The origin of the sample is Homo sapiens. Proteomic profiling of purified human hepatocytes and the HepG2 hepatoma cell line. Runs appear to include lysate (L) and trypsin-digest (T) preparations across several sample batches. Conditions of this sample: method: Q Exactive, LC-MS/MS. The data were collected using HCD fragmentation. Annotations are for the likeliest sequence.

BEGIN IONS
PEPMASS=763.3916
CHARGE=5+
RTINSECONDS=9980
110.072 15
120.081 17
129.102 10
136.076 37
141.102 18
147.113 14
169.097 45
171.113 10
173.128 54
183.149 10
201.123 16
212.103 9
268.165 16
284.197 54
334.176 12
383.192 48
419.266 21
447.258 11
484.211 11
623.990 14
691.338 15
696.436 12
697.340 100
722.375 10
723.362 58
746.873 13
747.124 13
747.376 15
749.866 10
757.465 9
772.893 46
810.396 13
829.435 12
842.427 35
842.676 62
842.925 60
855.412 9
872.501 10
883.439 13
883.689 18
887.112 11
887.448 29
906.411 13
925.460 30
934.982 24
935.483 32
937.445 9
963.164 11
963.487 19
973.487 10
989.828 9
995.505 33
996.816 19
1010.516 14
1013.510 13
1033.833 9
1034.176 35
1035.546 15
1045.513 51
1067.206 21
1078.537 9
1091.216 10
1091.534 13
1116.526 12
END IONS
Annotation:
imm. H 110.072
y1-H2O+ 129.102
imm. Y 136.076
y1+ 147.113
b2+ 171.113
internal PAV 268.165
b3+ 284.197
internal GIY 334.176
internal PAVD 383.192
a4+ 419.266
b4+ 447.258
y13++ 723.362
y7+ 757.465
y14++ 772.893
b8+ 829.435
y8+ 872.501
y24+++ 887.112
y24+++ iso1 887.448
y25+++ 925.460
y17++ 934.982
y17++ iso1 935.483
y26+++ 963.164
y27+++ 995.505
y28+++ 1033.833
y9+ 1035.546
b20++ 1078.537
Shortlist:
1. LGIYPAVDPLDSTSRIMDPNIVGSEHYDVARGVQK: 90%
Formula: C167H266N46O54S
Precursor error: +0.3 ppm
Organism: Homo sapiens
Precursor neutral mass: 3811.922 Da